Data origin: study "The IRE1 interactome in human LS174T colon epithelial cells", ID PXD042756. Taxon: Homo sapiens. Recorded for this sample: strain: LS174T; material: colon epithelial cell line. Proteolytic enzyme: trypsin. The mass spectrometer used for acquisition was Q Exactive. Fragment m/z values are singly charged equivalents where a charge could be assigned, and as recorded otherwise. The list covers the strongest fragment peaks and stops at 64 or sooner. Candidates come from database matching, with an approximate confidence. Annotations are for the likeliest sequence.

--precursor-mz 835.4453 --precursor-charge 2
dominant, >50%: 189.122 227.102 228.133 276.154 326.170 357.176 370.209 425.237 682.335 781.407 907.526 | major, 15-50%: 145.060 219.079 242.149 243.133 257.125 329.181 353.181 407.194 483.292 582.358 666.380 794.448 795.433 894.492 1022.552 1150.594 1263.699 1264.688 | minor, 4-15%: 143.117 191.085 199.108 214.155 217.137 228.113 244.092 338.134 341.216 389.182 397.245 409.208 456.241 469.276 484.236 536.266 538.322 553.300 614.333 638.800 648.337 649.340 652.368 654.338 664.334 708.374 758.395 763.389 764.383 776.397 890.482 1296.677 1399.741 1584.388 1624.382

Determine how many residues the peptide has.
Peptide length = 16 residues.

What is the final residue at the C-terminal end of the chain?
Leucine or isoleucine (L/I).

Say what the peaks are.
[(189.12, "y2 +GL"), (276.15, "y3 +S"), (407.19, "y4 +M"), (648.34, "y6 +QL"), (776.40, "y7 +Q"), (228.13, "b3 +GGL"), (357.18, "b4 +E"), (682.34, "b7 +PEV"), (781.41, "b8 +V"), (894.49, "b9 +L"), (1022.55, "b10 +Q"), (1150.59, "b11 +Q"), (1263.70, "b12 +L"), (389.18, "y4-H2O"), (1296.68, "y12-NH3"), (664.33, "b7-H2O"), (763.39, "b8-H2O"), (329.18, "a4"), (326.17, "PEV internal"), (341.22, "VLQ internal"), (370.21, "LQQ internal"), (425.24, "PEVV internal"), (469.28, "VLQQ internal"), (483.29, "LQQL internal"), (538.32, "PEVVL internal"), (666.38, "PEVVLQ internal")]

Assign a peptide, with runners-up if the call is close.
1) GGLEPEVVLQQLMSGL (prob. 0.99)

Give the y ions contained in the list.
y2, y3, y4, y6 and y7.

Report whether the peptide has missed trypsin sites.
No missed cleavages.

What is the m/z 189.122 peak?
m/z 189.122 represents y2, namely the last 2 residues (GL), charge 1+.